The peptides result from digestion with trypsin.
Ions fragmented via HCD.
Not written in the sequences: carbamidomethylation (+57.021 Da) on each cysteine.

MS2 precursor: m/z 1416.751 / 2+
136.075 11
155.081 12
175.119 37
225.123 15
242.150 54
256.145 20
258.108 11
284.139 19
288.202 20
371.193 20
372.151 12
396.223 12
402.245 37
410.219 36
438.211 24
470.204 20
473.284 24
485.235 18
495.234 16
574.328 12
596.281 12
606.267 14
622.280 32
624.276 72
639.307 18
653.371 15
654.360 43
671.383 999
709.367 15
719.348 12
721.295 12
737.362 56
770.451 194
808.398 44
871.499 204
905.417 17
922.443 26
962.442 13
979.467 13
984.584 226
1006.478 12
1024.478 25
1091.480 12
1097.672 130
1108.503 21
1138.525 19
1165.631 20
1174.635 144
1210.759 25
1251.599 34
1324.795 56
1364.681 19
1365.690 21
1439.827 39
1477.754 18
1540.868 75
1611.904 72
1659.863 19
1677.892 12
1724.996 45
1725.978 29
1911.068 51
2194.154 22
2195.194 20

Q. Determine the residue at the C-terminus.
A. Arginine, symbol R.

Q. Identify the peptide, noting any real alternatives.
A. IQENPGPWGELATDNIILTVPTANLR (0.99)

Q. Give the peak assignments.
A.
155.081: int. PG
175.119: y(1)
225.123: b(2)-NH3
242.150: b(2)
256.145: int. PW-CO
258.108: int. QE
284.139: int. PW
288.202: y(2)
371.193: b(3)
372.151: int. QEN
402.245: y(3)
438.211: int. PGPW
470.204: int. PWGE
473.284: y(4)
485.235: b(4)
495.234: int. PGPWG
574.328: y(5)
622.280: b(6)-NH3
624.276: int. PGPWGE
639.307: b(6)
653.371: y(6)-H2O
654.360: y(6)-NH3
671.383: y(6)
770.451: y(7)
871.499: y(8)
905.417: b(8)-NH3
922.443: b(8)
962.442: b(9)-NH3
979.467: b(9)
984.584: y(9)
1091.480: b(10)-NH3
1097.672: y(10)
1108.503: b(10)
1165.631: y(22)-H2O++
1174.635: y(22)++
1210.759: y(11)
1324.795: y(12)
1439.827: y(13)
1540.868: y(14)
1611.904: y(15)
1724.996: y(16)
1911.068: y(18)

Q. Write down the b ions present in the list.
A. b2, b3, b4, b6, b8, b9 and b10.